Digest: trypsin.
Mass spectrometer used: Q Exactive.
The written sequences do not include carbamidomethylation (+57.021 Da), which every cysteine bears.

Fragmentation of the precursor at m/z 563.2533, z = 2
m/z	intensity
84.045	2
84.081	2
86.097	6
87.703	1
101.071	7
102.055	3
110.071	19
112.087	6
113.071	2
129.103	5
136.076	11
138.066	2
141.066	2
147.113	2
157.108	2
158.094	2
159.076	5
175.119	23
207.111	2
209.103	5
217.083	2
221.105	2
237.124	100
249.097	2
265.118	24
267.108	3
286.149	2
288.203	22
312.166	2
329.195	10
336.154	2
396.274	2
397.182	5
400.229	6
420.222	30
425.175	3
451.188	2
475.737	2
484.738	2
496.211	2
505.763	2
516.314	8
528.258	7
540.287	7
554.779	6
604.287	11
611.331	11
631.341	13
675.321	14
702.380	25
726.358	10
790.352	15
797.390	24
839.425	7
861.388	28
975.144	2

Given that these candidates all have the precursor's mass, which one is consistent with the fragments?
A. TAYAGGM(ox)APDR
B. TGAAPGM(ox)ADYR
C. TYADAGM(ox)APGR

C fits best.

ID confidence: very high
Annotated peaks: imm(R-NH3) 112.09, imm(Y) 136.08, y1-H2O 157.11, y1-NH3 158.09, y1 175.12, a2 237.12, b2 265.12, y3-NH3 312.17, y3 329.20, b3 336.15, y4 400.23, b4 451.19, y6-CH4SO 540.29, y6 604.29, y7 675.32, y8-CH4SO 726.36, y8 790.35, y9-CH4SO 797.39, y9 861.39
Probably mixed in: ASEHADVEIR (2+, m/z 563.78): b2 159.08, y2 288.20, b4 425.18, y4 516.31, y5 631.34, y6 702.38